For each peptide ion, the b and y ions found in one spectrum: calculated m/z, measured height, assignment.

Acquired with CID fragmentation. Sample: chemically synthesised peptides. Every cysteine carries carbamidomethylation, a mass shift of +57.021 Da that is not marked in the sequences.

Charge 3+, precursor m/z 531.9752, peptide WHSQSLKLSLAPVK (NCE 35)
246.1812, 20 "y2"
307.6972, 70 "y6^2+"
324.1455, 340 "b2"
343.2340, 120 "y3"
364.2393, 50 "y7^2+"
411.1775, 30 "b3"
414.2711, 70 "y4"
428.2867, 70 "y8^2+"
434.2272, 10 "b7^2+"
484.8288, 20 "y9^2+"
490.7693, 90 "b8^2+"
527.3552, 60 "y5"
590.8273, 40 "b10^2+"
592.3741, 70 "y11^2+"
614.3872, 270 "y6"
626.2681, 170 "b5"
635.8901, 999 "y12^2+"
674.8723, 40 "b12^2+"
704.4196, 420 "y13^2+"
724.4064, 130 "b13^2+"
727.4713, 270 "y7"
739.3522, 140 "b6"
855.5662, 30 "y8"
867.4471, 40 "b7"

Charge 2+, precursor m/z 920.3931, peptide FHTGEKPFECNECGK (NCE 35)
285.1346, 130 "b2"
364.1649, 70 "y3"
386.1823, 70 "b3"
399.2007, 10 "b7^2+"
443.2037, 10 "b4"
493.2075, 20 "y4"
537.2562, 20 "b9^2+"
572.2463, 200 "b5"
607.2504, 50 "y5"
634.7736, 20 "y10^2+"
674.2930, 20 "b11^2+"
700.3413, 200 "b6"
727.8056, 10 "y12^2+"
738.8143, 50 "b12^2+"
767.2811, 150 "y6"
778.3294, 360 "y13^2+"
797.3940, 20 "b7"
818.8296, 80 "b13^2+"
846.8589, 200 "y14^2+"
896.3237, 90 "y7"
944.4625, 50 "b8"
1043.3921, 30 "y8"
1073.5051, 130 "b9"
1140.4448, 999 "y9"
1233.5358, 40 "b10"
1268.5398, 260 "y10"
1347.5786, 50 "b11"
1397.5824, 30 "y11"
1454.6039, 240 "y12"
1476.6212, 110 "b12"
1555.6516, 240 "y13"
1636.6519, 30 "b13"

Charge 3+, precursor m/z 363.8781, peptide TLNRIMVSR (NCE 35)
175.1190, 30 "y1"
215.1390, 80 "b2"
246.6336, 10 "y4^2+"
262.1510, 20 "y2"
299.6872, 20 "b5^2+"
381.2262, 10 "y6^2+"
414.7416, 20 "b7^2+"
438.2476, 999 "y7^2+"
485.2831, 10 "b4"
492.2599, 40 "y4"
494.7897, 80 "y8^2+"
598.3671, 20 "b5"

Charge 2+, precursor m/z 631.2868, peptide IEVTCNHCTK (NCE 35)
243.1339, 250 "b2"
248.1605, 30 "y2"
342.2024, 70 "b3"
408.1911, 140 "y3"
410.1654, 30 "y6^2+"
443.2500, 50 "b4"
460.6893, 180 "y7^2+"
510.2235, 999 "y8^2+"
545.2501, 120 "y4"
558.2341, 20 "b9^2+"
574.7448, 320 "y9^2+"
659.2930, 140 "y5"
717.3236, 20 "b6"
819.3236, 300 "y6"
854.3825, 120 "b7"
920.3713, 599 "y7"
1014.4131, 70 "b8"
1019.4397, 410 "y8"
1115.4608, 60 "b9"
1148.4823, 20 "y9"

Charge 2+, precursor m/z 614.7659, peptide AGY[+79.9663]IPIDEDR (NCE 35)
290.1459, 20 "y2"
372.0955, 290 "b3"
372.6798, 40 "y6^2+"
419.1885, 30 "y3"
485.1796, 490 "b4"
534.2155, 120 "y4"
550.7366, 20 "y8^2+"
579.2474, 30 "y9^2+"
582.2324, 40 "b5"
647.2995, 20 "y5"
695.3164, 80 "b6"
744.3522, 999 "y6"
810.3433, 20 "b7"
857.4363, 80 "y7"
939.3859, 20 "b8"
1054.4128, 10 "b9"
1100.4659, 10 "y8"

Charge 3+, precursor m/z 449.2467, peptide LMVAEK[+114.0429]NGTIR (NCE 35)
175.1190, 20 "y1"
245.1318, 190 "b2"
288.2030, 20 "y2"
344.2002, 40 "b3"
389.2507, 20 "y3"
393.7126, 60 "b6^2+"
401.7301, 50 "y6^2+"
415.2374, 30 "b4"
466.2514, 50 "y7^2+"
479.2448, 10 "b8^2+"
501.7700, 190 "y8^2+"
544.2800, 60 "b5"
551.3042, 999 "y9^2+"
560.3151, 50 "y5"
616.8244, 110 "y10^2+"

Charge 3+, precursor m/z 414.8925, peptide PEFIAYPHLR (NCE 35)
175.1190, 40 "y1"
213.1346, 90 "y3^2+"
227.1026, 310 "b2"
261.6610, 809 "y4^2+"
288.2030, 120 "y2"
343.1927, 130 "y5^2+"
374.1711, 110 "b3"
378.7112, 140 "y6^2+"
425.2619, 190 "y3"
435.2532, 130 "y7^2+"
478.2372, 60 "b8^2+"
487.2551, 60 "b4"
508.7874, 709 "y8^2+"
522.3147, 999 "y4"
558.2922, 440 "b5"
573.3087, 90 "y9^2+"
685.3780, 120 "y5"
721.3555, 160 "b6"
756.4152, 280 "y6"
869.4992, 10 "y7"

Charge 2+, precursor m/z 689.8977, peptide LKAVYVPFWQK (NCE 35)
242.1863, 200 "b2"
275.1714, 40 "y2"
288.1812, 40 "b5^2+"
313.2234, 100 "b3"
337.7154, 40 "b6^2+"
353.1896, 20 "y5^2+"
386.2418, 20 "b7^2+"
402.7238, 20 "y6^2+"
412.2918, 200 "b4"
459.7760, 70 "b8^2+"
461.2507, 140 "y3"
484.2554, 30 "y7^2+"
533.7897, 250 "y8^2+"
552.8157, 40 "b9^2+"
569.3082, 70 "y9^2+"
575.3552, 270 "b5"
608.3191, 110 "y4"
616.8450, 90 "b10^2+"
633.3557, 370 "y10^2+"
674.4236, 749 "b6"
705.3719, 949 "y5"
771.4763, 70 "b7"
804.4403, 470 "y6"
918.5447, 90 "b8"
967.5036, 869 "y7"
1066.5720, 350 "y8"
1104.6240, 60 "b9"
1137.6091, 999 "y9"
1232.6826, 130 "b10"

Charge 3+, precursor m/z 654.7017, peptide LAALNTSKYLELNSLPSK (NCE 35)
185.1284, 20 "b2"
234.1448, 40 "y2"
256.1656, 170 "b3"
331.1976, 619 "y3"
369.2496, 120 "b4"
379.7240, 30 "y7^2+"
444.2816, 230 "y4"
481.7689, 30 "b9^2+"
483.2926, 10 "b5"
500.7873, 90 "y9^2+"
531.3137, 180 "y5"
538.3110, 100 "b10^2+"
582.3190, 110 "y10^2+"
584.3402, 50 "b6"
602.8323, 250 "b11^2+"
645.3566, 509 "y6"
646.3665, 210 "y11^2+"
659.3743, 20 "b12^2+"
671.3723, 10 "b7"
689.8824, 10 "y12^2+"
716.3958, 120 "b13^2+"
740.4063, 30 "y13^2+"
758.4407, 320 "y7"
759.9117, 290 "b14^2+"
797.4278, 500 "y14^2+"
799.4672, 160 "b8"
816.4538, 410 "b15^2+"
853.9698, 130 "y15^2+"
887.4833, 250 "y8"
889.4883, 999 "y16^2+"
908.4962, 30 "b17^2+"
925.0069, 170 "y17^2+"
962.5306, 120 "b9"
1000.5673, 50 "y9"
1075.6146, 70 "b10"
1163.6306, 30 "y10"
1204.6572, 40 "b11"
1317.7413, 20 "b12"